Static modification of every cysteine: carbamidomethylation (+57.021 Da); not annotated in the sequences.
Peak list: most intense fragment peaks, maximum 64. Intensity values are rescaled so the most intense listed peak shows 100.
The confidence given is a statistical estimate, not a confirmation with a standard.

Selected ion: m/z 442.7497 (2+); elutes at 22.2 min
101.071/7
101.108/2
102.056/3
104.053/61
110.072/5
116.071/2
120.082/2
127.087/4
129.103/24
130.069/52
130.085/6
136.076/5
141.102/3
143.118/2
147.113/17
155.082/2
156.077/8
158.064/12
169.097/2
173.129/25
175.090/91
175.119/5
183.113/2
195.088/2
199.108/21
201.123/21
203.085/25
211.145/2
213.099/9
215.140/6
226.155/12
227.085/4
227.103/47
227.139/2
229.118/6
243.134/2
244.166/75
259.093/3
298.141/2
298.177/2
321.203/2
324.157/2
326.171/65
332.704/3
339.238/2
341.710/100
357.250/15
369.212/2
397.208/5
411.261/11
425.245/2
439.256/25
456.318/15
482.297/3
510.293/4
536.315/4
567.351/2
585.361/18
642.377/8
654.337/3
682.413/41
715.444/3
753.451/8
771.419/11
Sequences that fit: {"MAPEVLPK": "99%"}
PTMs: none | Elemental formula: C40H69N9O11S | Calculated monoisotopic mass: 883.4837 Da | Mass error: +1.3 ppm | Explained intensity: 77% | Backbone bonds with an ion: 7 of 7 | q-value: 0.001 | Species: Homo sapiens | Observed mass: 883.485 Da | Residues whose order the peaks leave open: none
Assignments: 147.11 y1, 244.17 y2, 357.25 y3, 456.32 y4, 585.36 y5, 682.41 y6, 341.71 y6++, 753.45 y7, 203.09 b2, 129.10 y1-H2O, 130.09 y1-NH3, 226.16 y2-H2O, 227.14 y2-NH3, 339.24 y3-H2O, 567.35 y5-H2O, 332.70 y6-H2O++, 175.09 a2, 141.10 int(AP-CO), 169.10 int(AP), 199.11 int(PE-CO), 201.12 int(EV-CO), 211.15 int(LP), 227.10 int(PE), 229.12 int(EV), 298.14 int(APE), 326.17 int(PEV), 397.21 int(APEV), 439.26 int(PEVL), 101.11 immonium K, 102.06 immonium E, 104.05 immonium M

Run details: The sample comes from Homo sapiens. Enzyme: trypsin. Instrument: Q Exactive HF (fragmentation by HCD).